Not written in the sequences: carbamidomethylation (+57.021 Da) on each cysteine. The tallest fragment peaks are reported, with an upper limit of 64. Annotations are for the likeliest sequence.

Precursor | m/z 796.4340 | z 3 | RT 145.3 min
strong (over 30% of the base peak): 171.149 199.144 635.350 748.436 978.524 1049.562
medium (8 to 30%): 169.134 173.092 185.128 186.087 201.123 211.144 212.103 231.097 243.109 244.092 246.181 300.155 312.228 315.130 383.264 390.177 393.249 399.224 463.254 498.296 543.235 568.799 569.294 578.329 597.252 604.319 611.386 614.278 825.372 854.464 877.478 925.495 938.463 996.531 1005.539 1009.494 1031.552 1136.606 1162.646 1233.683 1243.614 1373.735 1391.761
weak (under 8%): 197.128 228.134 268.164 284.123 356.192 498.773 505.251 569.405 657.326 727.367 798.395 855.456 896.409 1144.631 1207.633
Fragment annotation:
a2	171.149
internal TA	173.092
internal IA	185.128
internal GQ	186.087
y3 2+	197.128
b2	199.144
internal LN	228.134
internal TE	231.097
internal GGQ	243.109
internal NE	244.092
y2	246.181
internal IAD	300.155
b3	312.228
internal NEA	315.130
internal LGGQ	356.192
b4	383.264
internal GGQF	390.177
y3	393.249
internal VIAD	399.224
b5	498.296
y5	578.329
y6	635.350
y7	748.436
b8	854.464
y8	877.478
b9	925.495
y9	978.524
b10	996.531
y10-H2O	1031.552
y10	1049.562
y11	1162.646
b13-H2O	1207.633
y12	1233.683
y14-H2O	1373.735
y14	1391.761
Interpretation: VVIADLNEAAGTALATELGGQFVK
Estimated probability: 0.99
Modifications: none
Monoisotopic mass: 2386.2744 Da
Bonds covered: 17 of 23
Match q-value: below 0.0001
Protein: Short-chain alcohol dehydrogenase/3-hydroxyacyl-CoA dehydrogenase (Rmet_0531, Q1LR09)
Protein's organism: Cupriavidus metallidurans

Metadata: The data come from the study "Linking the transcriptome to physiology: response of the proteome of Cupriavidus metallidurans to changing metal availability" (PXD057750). Derived from Cupriavidus metallidurans CH34. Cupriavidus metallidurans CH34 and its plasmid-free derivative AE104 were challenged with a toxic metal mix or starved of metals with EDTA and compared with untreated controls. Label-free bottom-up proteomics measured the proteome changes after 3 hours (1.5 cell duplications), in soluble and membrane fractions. Sample conditions: medium: Tris-buffered mineral salt medium with sodium gluconate. Proteolysis was carried out with trypsin. Spectra from Orbitrap Exploris 480, fragmentation method HCD.